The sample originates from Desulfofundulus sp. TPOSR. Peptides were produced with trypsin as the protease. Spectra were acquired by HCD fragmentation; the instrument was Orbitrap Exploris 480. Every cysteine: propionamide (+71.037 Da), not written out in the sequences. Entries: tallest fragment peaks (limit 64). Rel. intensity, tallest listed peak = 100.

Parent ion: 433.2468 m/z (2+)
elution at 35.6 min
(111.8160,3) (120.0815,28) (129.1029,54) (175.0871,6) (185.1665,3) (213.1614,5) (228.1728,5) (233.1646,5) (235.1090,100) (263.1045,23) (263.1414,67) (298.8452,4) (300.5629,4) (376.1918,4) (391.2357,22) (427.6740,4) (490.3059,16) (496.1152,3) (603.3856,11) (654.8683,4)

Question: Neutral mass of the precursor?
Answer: M = (m/z − 1.00728) × 2 = 864.479 Da.

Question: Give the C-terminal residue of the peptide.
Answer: The residue is phenylalanine (F).

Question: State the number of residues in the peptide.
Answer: The peptide is 7 residues long.

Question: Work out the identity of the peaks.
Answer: 263.1414 y2; 391.2357 y3; 490.3059 y4; 603.3856 y5; 263.1045 b2; 376.1918 b3; 235.1090 a2; 185.1665 int. IV-CO; 213.1614 int. IV; 228.1728 int. VK; 120.0815 immonium F

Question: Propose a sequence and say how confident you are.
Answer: {"DFIVKPF": "85%", "DFLVKPF": "5%"}
The sequence fits with Ile and with Leu.